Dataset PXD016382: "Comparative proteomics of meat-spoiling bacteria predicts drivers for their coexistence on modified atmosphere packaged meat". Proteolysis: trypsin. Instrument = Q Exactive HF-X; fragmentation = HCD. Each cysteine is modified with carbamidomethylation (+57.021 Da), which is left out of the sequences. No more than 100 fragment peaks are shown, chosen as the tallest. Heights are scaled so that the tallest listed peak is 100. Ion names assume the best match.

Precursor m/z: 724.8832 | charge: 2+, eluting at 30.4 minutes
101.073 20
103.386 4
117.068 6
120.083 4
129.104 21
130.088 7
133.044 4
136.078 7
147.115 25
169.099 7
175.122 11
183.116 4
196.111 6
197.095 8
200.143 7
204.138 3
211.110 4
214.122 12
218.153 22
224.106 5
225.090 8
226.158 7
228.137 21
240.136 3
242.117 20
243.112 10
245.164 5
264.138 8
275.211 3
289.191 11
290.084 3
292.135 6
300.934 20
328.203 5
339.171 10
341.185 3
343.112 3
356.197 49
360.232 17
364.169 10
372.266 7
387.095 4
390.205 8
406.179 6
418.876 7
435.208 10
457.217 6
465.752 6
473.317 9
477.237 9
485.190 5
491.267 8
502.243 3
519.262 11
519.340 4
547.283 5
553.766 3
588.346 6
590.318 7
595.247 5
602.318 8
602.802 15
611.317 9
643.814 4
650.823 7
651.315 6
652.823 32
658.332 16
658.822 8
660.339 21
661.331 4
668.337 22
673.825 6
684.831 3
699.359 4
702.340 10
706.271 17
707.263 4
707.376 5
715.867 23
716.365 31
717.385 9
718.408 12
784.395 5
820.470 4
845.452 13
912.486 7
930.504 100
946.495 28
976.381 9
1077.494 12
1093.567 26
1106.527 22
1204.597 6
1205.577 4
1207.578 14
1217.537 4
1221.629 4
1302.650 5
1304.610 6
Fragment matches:
mz,ion
930.504,y9+
356.197,b3+
716.365,prec-NH3++
1093.567,y10+
147.115,y1+
668.337,y12++
129.104,y1-H2O+
228.137,b2+
101.073,immonium Q
602.802,y11-NH3++
519.262,b4+
243.112,internal-NQ
339.171,b3-NH3+
477.237,y5+
611.317,y11++
264.138,internal-QY-CO
491.267,a4+
390.205,y4+
602.318,y11-H2O++
130.088,y1-NH3+
136.078,immonium Y
200.143,a2+
590.318,y6+
912.486,y9-H2O+
465.752,y9++
292.135,internal-QY
1204.597,y11-NH3+
406.179,internal-NQY
547.283,y10++
1302.650,b12+
328.203,a3+
211.110,b2-NH3+
1221.629,y11+
341.185,internal-PDK
Ranking:
  LNQYPDKLSGGEK	99%
Modified residues: none
Precursor error: +14.6 ppm
Share of listed intensity explained: 46%
Bond coverage: 8 of 12
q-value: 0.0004
Neutral mass: 1447.752 Da